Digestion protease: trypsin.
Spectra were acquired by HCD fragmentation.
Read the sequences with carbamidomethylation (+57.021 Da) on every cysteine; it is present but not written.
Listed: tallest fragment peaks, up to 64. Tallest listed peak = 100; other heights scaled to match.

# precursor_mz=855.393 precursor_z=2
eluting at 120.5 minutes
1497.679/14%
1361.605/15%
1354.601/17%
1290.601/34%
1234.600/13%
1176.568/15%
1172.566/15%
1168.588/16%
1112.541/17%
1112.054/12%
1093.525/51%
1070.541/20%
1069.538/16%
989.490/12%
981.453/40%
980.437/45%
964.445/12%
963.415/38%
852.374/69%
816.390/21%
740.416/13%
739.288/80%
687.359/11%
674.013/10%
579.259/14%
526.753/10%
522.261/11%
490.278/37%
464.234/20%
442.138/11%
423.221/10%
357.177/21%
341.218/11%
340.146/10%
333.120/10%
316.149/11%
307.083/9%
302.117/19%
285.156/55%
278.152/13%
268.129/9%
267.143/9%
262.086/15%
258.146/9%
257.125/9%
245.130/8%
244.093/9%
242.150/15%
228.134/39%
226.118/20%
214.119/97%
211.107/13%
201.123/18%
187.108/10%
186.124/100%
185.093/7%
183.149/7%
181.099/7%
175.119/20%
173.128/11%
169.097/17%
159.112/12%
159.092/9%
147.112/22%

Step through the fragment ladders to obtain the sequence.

Neutral mass 1708.771 Da (precursor m/z 855.393, 2+).

With water plus a proton (19.018) as the starting point, the y ladder from the C-terminus reads:
y1 147.112: +128.094 = K
y2 278.152: +131.040 = M
y3 464.234: +186.082 = W
y4 579.259: +115.025 = D
y5 739.288: +160.029 = C(+57.02)
y6 852.374: +113.086 = L/I
y7 980.437: +128.063 = Q
y8 1093.525: +113.088 = L/I
y10 1354.601: +261.076 = possibly C(+57.02) + T, or M(+15.99) + N (order not shown)
Difference between MH+ and the last y ion: 355.18 = a gap of unknown composition

We read the b series from the N-terminus, starting from a proton (1.007):
b2 214.119: +213.112 = possibly G + R, or N + V (order not shown)
b3 285.156: +71.037 = A

The complement of y 1354.601 lies 71.03 from b 285.156: A

The steps fix <213.112>AA<261.076>LQLCDWMK, where a mass stands for residues that they leave open. Each L may be isoleucine.

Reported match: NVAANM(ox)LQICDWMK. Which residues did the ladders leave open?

NV weighs 213.111, for the gap of 213.112.
NM(ox) weighs 261.078, for the gap of 261.076.
Whole peptide: calculated 1708.774 Da, measured 1708.771.

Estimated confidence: 99%
Fragment assignments: 147.112 = y1; 159.092 = imm W; 186.124 = a2; 214.119 = b2; 242.150 = internal LQ; 257.125 = internal AAN; 262.086 = internal NM(ox); 267.143 = b3-H2O; 268.129 = b3-NH3; 278.152 = y2; 285.156 = b3; 333.120 = internal ANM(ox); 464.234 = y3; 579.259 = y4; 739.288 = y5; 852.374 = y6; 963.415 = y7-NH3; 980.437 = y7; 1093.525 = y8; 1290.601 = y10-CH4SO; 1354.601 = y10